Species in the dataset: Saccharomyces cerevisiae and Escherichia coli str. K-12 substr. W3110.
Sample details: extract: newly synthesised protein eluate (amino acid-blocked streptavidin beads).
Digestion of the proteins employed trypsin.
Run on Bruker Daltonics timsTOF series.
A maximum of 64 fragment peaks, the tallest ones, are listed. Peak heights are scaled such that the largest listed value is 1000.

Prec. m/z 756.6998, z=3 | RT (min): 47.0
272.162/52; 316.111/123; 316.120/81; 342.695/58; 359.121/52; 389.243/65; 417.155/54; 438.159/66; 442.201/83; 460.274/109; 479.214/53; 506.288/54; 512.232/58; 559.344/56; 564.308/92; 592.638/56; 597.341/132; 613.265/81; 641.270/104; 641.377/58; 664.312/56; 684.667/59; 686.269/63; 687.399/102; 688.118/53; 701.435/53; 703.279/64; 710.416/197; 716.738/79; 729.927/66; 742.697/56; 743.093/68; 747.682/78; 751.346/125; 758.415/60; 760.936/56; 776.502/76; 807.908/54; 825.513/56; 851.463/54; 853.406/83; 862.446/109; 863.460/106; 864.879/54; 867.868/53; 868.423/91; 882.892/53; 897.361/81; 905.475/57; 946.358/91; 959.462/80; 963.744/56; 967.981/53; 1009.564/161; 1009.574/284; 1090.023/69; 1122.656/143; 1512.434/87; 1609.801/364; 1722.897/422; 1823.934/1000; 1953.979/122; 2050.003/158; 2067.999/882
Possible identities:
1. AEDETLDENELGEILHAIEK	near certain
Precursor mass error: -1.3 ppm
Share of listed intensity explained: 53%
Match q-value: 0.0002
Protein: Polyribonucleotide nucleotidyltransferase (pnp, Q8X9M3)
Cleavage: one end was not made by the enzyme
Fragment assignments: 1823.934 = y16, 2067.999 = y18, 1722.897 = y15, 1609.801 = y14, 710.416 = y6, 1009.564 = y9, 2050.003 = y18-18, 1122.656 = y10, 597.341 = y5, 316.111 = b3, 460.274 = y4, 641.270 = b6-18, 1090.023 = y19-18^2, 389.243 = y3, 967.981 = y17-18^2, 359.121 = int. DEN